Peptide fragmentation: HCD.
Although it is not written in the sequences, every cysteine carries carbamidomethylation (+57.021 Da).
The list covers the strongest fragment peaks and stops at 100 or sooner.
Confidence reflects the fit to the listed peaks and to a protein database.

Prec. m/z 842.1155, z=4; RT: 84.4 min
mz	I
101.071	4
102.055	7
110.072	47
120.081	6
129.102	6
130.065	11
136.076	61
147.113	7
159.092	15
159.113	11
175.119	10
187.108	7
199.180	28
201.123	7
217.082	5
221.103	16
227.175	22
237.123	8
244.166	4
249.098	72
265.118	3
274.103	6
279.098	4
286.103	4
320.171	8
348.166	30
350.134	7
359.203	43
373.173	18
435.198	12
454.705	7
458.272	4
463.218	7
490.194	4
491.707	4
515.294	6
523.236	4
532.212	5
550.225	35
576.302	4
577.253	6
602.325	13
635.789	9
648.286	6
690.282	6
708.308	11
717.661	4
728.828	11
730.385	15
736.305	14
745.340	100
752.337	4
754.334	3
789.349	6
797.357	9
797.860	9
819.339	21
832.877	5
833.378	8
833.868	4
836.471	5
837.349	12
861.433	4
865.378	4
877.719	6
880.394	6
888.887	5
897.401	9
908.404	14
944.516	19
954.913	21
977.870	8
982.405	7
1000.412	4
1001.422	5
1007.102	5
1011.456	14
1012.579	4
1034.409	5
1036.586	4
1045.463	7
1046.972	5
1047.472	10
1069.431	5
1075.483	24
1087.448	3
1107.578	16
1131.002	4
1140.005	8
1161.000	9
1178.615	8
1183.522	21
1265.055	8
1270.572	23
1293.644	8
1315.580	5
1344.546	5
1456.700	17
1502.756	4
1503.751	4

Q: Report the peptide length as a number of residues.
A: Residues: 29.

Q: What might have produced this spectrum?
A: [Gln->pyro-Glu]-QHVSDWTYSEGALDEAHWPQHYPACGGQR
Estimated confidence: secure

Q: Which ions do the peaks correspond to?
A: 745.340 [y7] | 249.098 [b2] | 136.076 [immonium Y] | 110.072 [immonium H] | 550.225 [b5] | 348.166 [b3] | 1075.483 [y19^2] | 1270.572 [y11] | 1183.522 [y21^2] | 819.339 [b7-18] | 954.913 [y16^2] | 373.173 [y7^2] | 221.103 [a2] | 159.092 [immonium W] | 1011.456 [y17^2] | 908.404 [y8] | 736.305 [b6] | 837.349 [b7] | 435.198 [b4] | 159.113 [VS-28 internal] | 728.828 [y12^2] | 708.308 [a6] | 1047.472 [y18^2 13C] | 175.119 [y1] | 897.401 [y15^2] | 635.789 [y11^2] | 797.860 [y13^2 13C] | 1161.000 [b20^2] | 797.357 [y13^2] | 237.123 [TY-28 internal] | 1140.005 [y20^2] | 320.171 [a3] | 833.378 [y14^2 13C] | 1265.055 [y22^2] | 102.055 [immonium E] | 982.405 [b8-18] | 1045.463 [y9] | 454.705 [y8^2] | 187.108 [VS internal] | 577.253 [y5] | 648.286 [y6] | 789.349 [y21^3] | 274.103 [SEG internal] | 217.082 [SE internal] | 1046.972 [y18^2] | 832.877 [y14^2] | 1315.580 [y23^2] | 532.212 [b5-18] | 1001.422 [b8 13C] | 1344.546 [b12] | 888.887 [y15-17^2] | 1069.431 [b9-18] | 1000.412 [b8] | 101.071 [immonium Q] | 491.707 [b8-18^2] | 523.236 [y9^2] | 490.194 [SDWT internal] | 1131.002 [y20-18^2] | 1087.448 [b9] | 265.118 [TY internal]